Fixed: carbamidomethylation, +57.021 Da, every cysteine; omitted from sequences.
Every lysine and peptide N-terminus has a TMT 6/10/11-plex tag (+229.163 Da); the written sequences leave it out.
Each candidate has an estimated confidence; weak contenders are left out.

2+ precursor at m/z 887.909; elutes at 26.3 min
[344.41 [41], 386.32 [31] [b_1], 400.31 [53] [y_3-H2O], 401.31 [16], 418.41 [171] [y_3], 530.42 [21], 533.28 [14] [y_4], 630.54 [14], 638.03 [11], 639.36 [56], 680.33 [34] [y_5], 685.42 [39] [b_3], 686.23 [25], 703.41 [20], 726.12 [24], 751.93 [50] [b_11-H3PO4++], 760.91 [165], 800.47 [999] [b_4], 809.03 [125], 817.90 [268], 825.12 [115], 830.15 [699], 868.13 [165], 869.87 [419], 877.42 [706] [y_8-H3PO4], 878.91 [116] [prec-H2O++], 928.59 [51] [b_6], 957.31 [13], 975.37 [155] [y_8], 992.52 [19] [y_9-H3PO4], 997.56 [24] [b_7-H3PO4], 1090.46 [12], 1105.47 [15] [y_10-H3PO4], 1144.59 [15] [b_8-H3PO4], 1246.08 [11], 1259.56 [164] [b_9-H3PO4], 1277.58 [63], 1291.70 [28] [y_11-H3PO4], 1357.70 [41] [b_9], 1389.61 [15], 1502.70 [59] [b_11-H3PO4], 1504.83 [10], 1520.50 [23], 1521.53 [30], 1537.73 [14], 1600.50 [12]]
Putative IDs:
  RWLDGAS(ph)FDNER, almost certain
PTMs: phosphorylation on S7
Intensity explained: 54%
Bonds covered: 7 of 11
Protein match: E3 ubiquitin-protein ligase UBR5 (UBR5, O95071)
Precursor neutral mass: 1773.803 Da

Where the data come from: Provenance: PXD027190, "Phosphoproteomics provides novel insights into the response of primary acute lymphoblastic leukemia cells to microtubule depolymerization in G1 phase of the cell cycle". Species sampled: Homo sapiens. The sample: strain: ALL-5 primary acute lymphoblastic leukemia cells; material: cells (G1 phase, elutriated); health: acute lymphoblastic leukemia; medium: Iscove's Modified Dulbecco's Medium with supplements; extract: phosphopeptide enriched (TiO2 and Fe-NTA). The protease here was trypsin. Note that the instrument was Orbitrap Fusion Lumos. Fragment m/z values are accurate only to about 0.5.